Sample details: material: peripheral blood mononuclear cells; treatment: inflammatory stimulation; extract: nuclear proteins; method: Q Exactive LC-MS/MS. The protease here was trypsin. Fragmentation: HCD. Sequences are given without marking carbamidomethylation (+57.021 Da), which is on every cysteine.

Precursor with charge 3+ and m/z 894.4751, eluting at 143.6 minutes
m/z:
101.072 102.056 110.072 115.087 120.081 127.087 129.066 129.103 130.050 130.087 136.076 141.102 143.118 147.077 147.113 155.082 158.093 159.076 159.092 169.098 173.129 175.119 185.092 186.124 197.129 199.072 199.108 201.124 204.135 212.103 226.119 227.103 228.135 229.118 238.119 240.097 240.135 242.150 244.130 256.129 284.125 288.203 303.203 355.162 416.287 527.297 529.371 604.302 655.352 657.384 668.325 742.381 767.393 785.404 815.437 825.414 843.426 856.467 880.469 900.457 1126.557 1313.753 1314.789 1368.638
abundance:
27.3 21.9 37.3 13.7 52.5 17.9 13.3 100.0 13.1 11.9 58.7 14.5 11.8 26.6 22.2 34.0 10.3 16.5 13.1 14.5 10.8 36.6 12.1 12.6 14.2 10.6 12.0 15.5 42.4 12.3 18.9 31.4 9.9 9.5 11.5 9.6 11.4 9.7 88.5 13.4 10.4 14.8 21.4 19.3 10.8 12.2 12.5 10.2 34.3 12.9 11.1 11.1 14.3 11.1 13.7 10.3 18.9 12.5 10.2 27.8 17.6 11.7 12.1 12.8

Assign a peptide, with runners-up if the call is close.
1. ERQLQSTGPEQNPGTSELTVLLVGK, probability 99%

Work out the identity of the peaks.
147.113 y1; 204.135 y2; 303.203 y3; 416.287 y4; 529.371 y5; 1313.753 y13; 657.384 y13 2+; 527.297 b4; 655.352 b5; 742.381 b6; 843.426 b7; 900.457 b8; 1126.557 b10; 1368.638 b12; 129.103 y1-H2O; 130.087 y1-NH3; 186.124 y2-H2O; 825.414 b7-H2O; 102.056 a1; 815.437 a7; 238.119 int TGP-H2O; 256.129 int TGP; 284.125 int GPE; 355.162 int PEQ; 101.072 immonium Q

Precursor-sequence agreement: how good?
The error is +0.1 ppm, given a calculated m/z of 894.4750.